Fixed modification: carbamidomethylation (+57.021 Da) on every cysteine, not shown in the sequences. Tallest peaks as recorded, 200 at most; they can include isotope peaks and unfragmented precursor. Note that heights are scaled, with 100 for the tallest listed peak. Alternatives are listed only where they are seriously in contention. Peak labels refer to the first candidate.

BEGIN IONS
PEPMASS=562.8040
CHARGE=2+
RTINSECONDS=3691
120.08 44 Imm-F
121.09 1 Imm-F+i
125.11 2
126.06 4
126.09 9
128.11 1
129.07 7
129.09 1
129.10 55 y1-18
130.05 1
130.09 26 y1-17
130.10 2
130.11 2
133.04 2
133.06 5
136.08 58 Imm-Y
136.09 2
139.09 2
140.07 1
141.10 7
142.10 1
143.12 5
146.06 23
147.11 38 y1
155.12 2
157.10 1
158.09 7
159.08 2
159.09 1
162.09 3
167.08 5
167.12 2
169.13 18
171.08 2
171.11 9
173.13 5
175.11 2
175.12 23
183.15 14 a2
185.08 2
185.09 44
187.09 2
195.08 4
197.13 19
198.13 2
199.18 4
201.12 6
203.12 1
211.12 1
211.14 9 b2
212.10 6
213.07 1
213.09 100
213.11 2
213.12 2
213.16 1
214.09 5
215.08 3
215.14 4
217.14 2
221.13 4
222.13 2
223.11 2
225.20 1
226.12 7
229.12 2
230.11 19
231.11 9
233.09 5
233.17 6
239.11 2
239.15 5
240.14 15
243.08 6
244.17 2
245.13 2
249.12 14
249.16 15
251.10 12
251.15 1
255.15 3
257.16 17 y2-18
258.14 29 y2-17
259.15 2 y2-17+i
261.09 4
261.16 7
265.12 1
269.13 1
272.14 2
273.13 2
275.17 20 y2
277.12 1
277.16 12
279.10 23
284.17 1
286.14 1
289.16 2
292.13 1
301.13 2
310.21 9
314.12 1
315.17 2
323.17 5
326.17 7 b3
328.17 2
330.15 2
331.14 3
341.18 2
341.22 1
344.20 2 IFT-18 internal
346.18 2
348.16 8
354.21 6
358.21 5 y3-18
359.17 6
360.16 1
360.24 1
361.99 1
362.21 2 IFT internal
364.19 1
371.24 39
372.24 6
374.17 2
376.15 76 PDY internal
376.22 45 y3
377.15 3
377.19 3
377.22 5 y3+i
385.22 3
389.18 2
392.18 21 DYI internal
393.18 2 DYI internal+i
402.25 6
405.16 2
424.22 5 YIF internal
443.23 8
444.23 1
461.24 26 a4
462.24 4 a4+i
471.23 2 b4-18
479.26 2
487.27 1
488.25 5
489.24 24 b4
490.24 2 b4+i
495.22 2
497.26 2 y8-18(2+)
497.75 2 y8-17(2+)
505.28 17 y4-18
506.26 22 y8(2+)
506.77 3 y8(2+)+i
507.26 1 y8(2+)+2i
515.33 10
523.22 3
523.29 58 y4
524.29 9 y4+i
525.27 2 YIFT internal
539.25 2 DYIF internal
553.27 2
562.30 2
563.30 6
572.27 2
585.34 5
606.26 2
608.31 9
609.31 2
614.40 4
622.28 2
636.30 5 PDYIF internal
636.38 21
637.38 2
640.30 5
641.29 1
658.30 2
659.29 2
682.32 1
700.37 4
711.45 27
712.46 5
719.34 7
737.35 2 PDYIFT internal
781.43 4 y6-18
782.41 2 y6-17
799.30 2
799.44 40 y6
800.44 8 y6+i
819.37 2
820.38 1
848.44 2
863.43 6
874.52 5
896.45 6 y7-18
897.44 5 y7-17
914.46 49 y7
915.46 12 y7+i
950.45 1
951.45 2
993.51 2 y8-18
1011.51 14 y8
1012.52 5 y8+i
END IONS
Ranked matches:
* IPDYIFTQK (99%)
PTMs: none; Chemical formula: C54H81N11O15; Calculated monoisotopic mass: 1123.5914 Da; Precursor error: +1.9 ppm; Share of listed intensity explained: 49%; Bonds covered: 8 of 8; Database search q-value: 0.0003; Protein's organism: Treponema denticola; Observed mass: 1123.593 Da

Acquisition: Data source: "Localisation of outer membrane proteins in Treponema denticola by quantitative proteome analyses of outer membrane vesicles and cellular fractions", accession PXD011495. The analysed material came from Treponema denticola ATCC 35405. Experimental condition: strain: ATCC 35405. Protease: trypsin. Spectra were acquired by HCD fragmentation; the instrument was Q Exactive.